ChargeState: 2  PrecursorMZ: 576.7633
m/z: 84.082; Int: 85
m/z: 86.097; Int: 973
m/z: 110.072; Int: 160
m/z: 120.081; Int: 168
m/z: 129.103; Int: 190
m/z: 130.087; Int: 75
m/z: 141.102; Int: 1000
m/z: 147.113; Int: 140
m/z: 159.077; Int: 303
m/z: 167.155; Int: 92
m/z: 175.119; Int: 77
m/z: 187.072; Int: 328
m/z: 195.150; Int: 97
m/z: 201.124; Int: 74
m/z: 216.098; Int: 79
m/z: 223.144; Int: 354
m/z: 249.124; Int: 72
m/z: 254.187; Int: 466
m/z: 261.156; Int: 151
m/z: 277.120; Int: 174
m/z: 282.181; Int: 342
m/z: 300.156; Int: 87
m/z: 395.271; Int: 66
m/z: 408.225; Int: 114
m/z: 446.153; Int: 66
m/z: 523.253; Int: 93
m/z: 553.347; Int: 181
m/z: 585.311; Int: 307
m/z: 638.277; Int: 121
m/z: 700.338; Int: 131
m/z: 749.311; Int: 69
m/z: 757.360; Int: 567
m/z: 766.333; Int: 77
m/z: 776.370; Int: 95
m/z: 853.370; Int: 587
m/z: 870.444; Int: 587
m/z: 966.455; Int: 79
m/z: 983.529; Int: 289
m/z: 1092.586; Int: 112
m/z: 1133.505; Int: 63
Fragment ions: 147.11 (y1+ +K), 261.16 (y2+ +N), 408.23 (y3+ +F), 523.25 (y4+ +D), 638.28 (y5+ +D), 766.33 (y6+ +Q), 853.37 (y7+ +S), 966.46 (y8+ +I), 187.07 (b2+ +DA), 300.16 (b3+ +I), 129.10 (y1-H2O+), 130.09 (y1-NH3+), 749.31 (y6-NH3+), 159.08 (a2+), 446.15 (SQDD internal), 84.08 (Imm-K-NH3), 86.10 (Imm-L/I), 120.08 (Imm-F)
Ranked matches:
1. DAISQDDFNK (confidence 99%)
Modified residues: none; Calculated mass: 1151.5095 Da; Precursor error: +2.2 ppm; Matched intensity: 41%; Bonds covered: 8 of 9; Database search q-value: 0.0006; From protein: AAA+ ATPase domain-containing protein (SMACR_00315, A0A8S9A1C7); Position in protein: 361-370; Protein's organism: Sordaria macrospora; Observed mass: 1151.512 Da; Order taken from the database: D1-A2

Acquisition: The sample under study is from Sordaria macrospora. The study establishes TurboID-based proximity labeling (BioID) in the filamentous fungus Sordaria macrospora, using the STRIPAK complex interactor SCI1 as bait. Four biological replicates of a deletion strain complemented with SCI1-TurboID and four of a control strain expressing free TurboID were biotin-boosted, and biotinylated proteins were affinity-enriched and quantified label-free. Conditions of this sample: material: mycelium; medium: Sordaria Westergaard's medium with 50 nM biotin and 40 mg/L arginine; time: 4 days growth; treatment: biotin boost 10 µM, 30 min; extract: biotin affinity purification (Strep-Tactin). The digesting enzyme was trypsin. MS instrument: Q Exactive HF. Fragment peaks have been charge-reduced to 1+ wherever their charge could be determined.